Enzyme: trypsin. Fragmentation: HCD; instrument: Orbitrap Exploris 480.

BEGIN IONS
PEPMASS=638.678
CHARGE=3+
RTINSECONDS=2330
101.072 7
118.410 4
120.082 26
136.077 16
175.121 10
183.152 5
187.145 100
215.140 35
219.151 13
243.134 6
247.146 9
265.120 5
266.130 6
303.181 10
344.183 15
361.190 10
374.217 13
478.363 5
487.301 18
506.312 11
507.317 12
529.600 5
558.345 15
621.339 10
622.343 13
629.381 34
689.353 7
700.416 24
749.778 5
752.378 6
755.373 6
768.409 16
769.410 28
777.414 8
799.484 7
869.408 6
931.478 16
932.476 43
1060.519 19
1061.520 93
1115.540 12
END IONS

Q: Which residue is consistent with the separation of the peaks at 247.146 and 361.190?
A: The gap amounts to 114.044; the matching residue is asparagine (N) at residue mass 114.043.

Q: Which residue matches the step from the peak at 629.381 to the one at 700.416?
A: Taking the difference yields 71.035, in agreement with alanine (A), residue mass 71.037.

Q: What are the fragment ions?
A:
y1	175.121
y3	303.181
y4	374.217
y5	487.301
y6	558.345
y7	629.381
y8	700.416
y9	799.484
y16^2	777.414
b2	247.146
b3	361.190
b10	1115.540
y16-18^2	768.409
a2	219.151
Imm-F	120.082

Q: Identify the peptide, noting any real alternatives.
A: FVNPEKDVADVAAALAGAR
Estimated probability: 99%
Further peaks fit a co-eluting peptide: TIEYFDAFLR (2+, m/z 637.83): b2 215.140, b3 344.183, y4 506.312, y5 621.339, y7 931.478, y8 1060.519